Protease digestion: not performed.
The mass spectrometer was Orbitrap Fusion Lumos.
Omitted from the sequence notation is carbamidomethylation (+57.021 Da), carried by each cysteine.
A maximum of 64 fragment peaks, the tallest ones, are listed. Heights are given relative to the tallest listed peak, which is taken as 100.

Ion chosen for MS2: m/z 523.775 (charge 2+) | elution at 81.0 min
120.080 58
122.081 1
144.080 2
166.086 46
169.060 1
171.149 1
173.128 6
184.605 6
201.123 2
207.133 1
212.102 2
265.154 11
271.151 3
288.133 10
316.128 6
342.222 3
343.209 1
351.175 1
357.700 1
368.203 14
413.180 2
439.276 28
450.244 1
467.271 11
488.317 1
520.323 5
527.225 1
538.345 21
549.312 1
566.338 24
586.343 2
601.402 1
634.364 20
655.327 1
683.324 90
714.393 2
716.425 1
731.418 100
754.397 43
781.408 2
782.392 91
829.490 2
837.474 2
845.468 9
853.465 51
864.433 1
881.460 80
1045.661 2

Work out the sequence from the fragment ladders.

For precursor m/z 523.775 and charge 2+: neutral mass 1045.535 Da.

The y ions, taken from the C-terminus, build up from water plus a proton (19.018):
y1 166.086: +147.068 = F
y2 265.154: +99.068 = V
y4 520.323: +255.169 = a gap, perhaps R + V
y5 634.364: +114.041 = N
y6 731.418: +97.054 = P
Intact peptide (MH+) less the final y ion: 315.12 = a gap, perhaps E + W

b-ion ladder, read starting at the N-terminus, from a single proton (1.007):
b 169.060: +168.053 = a stretch of undetermined residues
b 316.128: +147.068 = F
b 413.180: +97.052 = P
b 527.225: +114.045 = N
b 683.324: +156.099 = R
b 782.392: +99.068 = V
b 881.460: +99.068 = V
From the final b ion to the whole peptide (MH+ minus water): 147.07 = F

These steps get as far as [168.053 Da]FPNRVVF, leaving the gaps open.

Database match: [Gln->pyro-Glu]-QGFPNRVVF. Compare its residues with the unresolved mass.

Gap 168.053 -> [Gln->pyro-Glu]-QG (168.053)
Whole peptide: calculated 1045.535 Da, measured 1045.535.

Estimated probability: 99%
Interpreted peaks: 166.086 = y1; 265.154 = y2; 520.323 = y4; 634.364 = y5; 731.418 = y6; 169.060 = b2; 316.128 = b3; 413.180 = b4; 527.225 = b5; 683.324 = b6; 782.392 = b7; 881.460 = b8; 714.393 = y6-NH3; 357.700 = y6-NH3++; 864.433 = b8-NH3; 288.133 = a3; 655.327 = a6; 754.397 = a7; 853.465 = a8; 212.102 = int. PN; 271.151 = int. NR; 368.203 = int. PNR; 467.271 = int. PNRV; 566.338 = int. PNRVV; 120.080 = immonium F